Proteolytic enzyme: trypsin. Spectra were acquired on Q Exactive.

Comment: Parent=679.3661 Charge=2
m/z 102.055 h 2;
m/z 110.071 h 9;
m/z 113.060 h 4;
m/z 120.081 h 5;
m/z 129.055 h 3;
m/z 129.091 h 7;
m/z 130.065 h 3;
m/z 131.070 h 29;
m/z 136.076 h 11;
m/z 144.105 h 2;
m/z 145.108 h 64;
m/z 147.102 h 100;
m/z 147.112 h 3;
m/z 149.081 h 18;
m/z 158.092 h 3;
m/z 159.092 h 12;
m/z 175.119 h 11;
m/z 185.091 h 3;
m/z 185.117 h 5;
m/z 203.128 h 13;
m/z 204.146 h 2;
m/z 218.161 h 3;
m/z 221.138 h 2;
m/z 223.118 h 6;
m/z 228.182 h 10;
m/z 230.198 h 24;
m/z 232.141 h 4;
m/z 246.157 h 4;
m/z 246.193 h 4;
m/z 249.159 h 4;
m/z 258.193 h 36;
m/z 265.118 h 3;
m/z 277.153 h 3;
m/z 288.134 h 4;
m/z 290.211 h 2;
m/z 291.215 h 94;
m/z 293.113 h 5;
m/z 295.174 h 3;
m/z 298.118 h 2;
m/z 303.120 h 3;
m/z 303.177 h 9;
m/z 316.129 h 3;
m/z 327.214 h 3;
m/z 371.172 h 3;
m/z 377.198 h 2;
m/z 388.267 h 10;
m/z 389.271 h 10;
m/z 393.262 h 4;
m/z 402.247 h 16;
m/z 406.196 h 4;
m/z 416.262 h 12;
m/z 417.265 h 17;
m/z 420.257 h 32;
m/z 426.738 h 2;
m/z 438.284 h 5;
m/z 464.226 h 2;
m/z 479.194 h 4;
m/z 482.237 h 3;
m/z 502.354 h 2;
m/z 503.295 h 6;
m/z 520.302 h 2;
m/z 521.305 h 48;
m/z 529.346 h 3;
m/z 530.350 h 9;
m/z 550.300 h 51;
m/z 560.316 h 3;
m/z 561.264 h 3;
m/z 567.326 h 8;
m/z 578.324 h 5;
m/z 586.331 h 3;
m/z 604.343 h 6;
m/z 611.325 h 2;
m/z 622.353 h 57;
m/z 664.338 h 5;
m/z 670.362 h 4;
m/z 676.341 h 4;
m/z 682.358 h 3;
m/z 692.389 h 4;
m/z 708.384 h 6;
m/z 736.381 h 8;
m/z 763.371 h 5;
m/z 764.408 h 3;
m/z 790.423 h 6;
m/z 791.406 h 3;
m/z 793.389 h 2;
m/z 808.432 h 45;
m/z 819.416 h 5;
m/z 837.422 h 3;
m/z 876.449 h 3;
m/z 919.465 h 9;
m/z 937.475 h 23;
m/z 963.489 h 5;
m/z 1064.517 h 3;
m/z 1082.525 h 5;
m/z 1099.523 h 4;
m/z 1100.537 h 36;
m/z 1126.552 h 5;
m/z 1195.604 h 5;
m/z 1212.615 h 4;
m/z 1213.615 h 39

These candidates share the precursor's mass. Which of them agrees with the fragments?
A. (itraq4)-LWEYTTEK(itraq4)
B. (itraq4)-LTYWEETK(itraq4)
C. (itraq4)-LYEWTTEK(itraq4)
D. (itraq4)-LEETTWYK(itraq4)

(itraq4)-LYEWTTEK(itraq4), option C. The counts of b and y ions that match are 8 for A, 6 for B, 11 for C and 3 for D.

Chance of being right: 99%
Peaks accounted for: immonium E (102.055); immonium Y (136.076); cleaved tag (145.108); immonium W (159.092); a1 (230.198); b1 (258.193); YE-28 internal (265.118); WT internal (288.134); y1 (291.215); YE internal (293.113); EW-18 internal (298.118); EW internal (316.129); a2 (393.262); y2-18 (402.247); y2 (420.257); YEW internal (479.194); y3-18 (503.295); y3 (521.305); b3 (550.300); y4-18 (604.343); y4 (622.353); precursor-18(2+) (670.362); a4 (708.384); b4 (736.381); y5-18 (790.423); y5-17 (791.406); y5 (808.432); b5-18 (819.416); b5 (837.422); y6-18 (919.465); y6 (937.475); y7-18 (1082.525); y7 (1100.537)